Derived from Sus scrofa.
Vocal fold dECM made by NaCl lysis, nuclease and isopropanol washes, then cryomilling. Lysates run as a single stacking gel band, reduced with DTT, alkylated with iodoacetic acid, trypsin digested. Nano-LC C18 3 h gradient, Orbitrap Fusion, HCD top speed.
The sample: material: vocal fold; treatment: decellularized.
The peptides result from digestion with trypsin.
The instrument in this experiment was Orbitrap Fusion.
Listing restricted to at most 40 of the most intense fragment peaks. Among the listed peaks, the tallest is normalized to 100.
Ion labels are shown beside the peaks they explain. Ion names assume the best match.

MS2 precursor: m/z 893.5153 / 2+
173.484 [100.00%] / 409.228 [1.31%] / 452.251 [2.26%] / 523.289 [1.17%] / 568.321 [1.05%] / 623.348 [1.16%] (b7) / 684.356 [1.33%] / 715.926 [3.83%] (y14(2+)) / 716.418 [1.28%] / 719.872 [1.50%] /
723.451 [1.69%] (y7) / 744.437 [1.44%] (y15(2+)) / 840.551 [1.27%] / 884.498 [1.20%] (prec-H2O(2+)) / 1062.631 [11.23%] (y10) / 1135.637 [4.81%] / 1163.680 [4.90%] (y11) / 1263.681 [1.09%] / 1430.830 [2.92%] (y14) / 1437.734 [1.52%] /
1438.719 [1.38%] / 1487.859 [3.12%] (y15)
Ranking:
* NALGPGLTPELGPLPALR (fairly high)
Modified residues: none | Chemical formula: C81H136N22O23 | Theoretical neutral mass: 1785.0149 Da | Precursor error: +0.7 ppm | Observed mass: 1785.016 Da | Stretches of unproven order: N1-L3, P5-L7, P9-L11, G12-R18